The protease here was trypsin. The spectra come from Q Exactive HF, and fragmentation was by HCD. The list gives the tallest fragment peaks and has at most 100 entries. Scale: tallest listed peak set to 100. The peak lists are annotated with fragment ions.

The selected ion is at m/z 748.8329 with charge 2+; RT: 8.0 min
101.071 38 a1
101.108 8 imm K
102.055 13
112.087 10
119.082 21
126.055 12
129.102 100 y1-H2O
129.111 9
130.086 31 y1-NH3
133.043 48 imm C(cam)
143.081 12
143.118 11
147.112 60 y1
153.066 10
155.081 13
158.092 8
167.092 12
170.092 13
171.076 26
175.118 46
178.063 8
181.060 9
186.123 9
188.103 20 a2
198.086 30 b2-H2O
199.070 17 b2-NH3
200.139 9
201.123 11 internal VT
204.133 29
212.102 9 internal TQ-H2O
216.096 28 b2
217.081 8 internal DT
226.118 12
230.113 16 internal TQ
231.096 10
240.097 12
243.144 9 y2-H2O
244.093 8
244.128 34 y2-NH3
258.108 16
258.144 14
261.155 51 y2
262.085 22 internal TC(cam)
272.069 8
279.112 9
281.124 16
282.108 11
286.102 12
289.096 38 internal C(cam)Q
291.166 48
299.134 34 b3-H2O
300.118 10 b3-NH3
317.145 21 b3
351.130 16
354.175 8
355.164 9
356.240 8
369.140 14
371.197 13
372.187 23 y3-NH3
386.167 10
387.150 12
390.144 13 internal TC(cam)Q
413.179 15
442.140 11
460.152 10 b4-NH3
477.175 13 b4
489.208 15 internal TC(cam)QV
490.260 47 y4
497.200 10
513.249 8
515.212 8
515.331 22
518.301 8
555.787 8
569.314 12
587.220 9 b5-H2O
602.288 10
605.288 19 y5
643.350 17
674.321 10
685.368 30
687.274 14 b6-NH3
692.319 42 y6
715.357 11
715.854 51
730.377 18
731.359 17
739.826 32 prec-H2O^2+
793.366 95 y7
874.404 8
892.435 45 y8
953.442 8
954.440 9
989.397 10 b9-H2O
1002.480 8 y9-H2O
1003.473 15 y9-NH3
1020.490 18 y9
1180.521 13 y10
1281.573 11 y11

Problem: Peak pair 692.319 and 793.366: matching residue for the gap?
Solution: Subtraction gives 101.047, which matches the residue mass of threonine (T) (101.048).

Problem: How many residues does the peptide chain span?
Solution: Residue count: 13.

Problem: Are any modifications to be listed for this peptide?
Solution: Yes. Modification(s): carbamidomethylation on C4.

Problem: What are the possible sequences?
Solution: QSTC(cam)QVTSDTQNK - high